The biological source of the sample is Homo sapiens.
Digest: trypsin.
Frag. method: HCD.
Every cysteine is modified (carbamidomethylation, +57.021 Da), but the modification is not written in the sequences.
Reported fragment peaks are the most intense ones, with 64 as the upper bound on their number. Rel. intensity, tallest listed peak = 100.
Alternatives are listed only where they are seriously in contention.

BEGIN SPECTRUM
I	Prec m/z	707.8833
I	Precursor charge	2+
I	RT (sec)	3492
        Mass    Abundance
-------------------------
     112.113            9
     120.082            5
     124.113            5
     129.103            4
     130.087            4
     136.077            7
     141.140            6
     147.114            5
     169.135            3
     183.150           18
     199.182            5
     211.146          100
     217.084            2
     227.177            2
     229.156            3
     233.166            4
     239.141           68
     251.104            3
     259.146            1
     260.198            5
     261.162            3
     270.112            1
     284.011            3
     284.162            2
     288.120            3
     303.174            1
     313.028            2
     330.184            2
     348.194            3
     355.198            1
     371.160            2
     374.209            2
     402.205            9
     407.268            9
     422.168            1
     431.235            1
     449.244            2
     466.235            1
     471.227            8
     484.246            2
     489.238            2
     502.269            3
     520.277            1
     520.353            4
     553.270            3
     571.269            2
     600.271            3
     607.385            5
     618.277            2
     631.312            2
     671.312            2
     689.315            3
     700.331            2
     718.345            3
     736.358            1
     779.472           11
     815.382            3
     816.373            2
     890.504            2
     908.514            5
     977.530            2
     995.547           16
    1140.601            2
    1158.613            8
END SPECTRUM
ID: [Acetyl]-TLYSEATSLFIK - 0.99
Molecular formula: C66H103N13O21
Monoisotopic mass: 1413.7391 Da
Intensity explained: 50%
Backbone bonds with an ion: 9 of 11
Neutral mass: 1413.752 Da
Residues the ladder does not order: T1-L2, A6-T7
Annotated peaks: 120.082 (immonium F), 129.103 (y1-H2O), 130.087 (y1-NH3), 136.077 (immonium Y), 147.114 (y1), 217.084 (internal SE), 229.156 (a2), 233.166 (internal LF-CO), 239.141 (b2-H2O), 251.104 (internal YS), 260.198 (y2), 261.162 (internal LF), 270.112 (internal SEA-H2O), 288.120 (internal SEA), 330.184 (internal SLF-H2O), 348.194 (internal SLF), 402.205 (b3-H2O), 407.268 (y3), 449.244 (internal TSLF), 489.238 (b4-H2O), 520.353 (y4), 607.385 (y5), 618.277 (b5-H2O), 689.315 (b6-H2O), 779.472 (y7), 890.504 (y8-H2O), 908.514 (y8), 977.530 (y9-H2O), 995.547 (y9), 1140.601 (y10-H2O), 1158.613 (y10)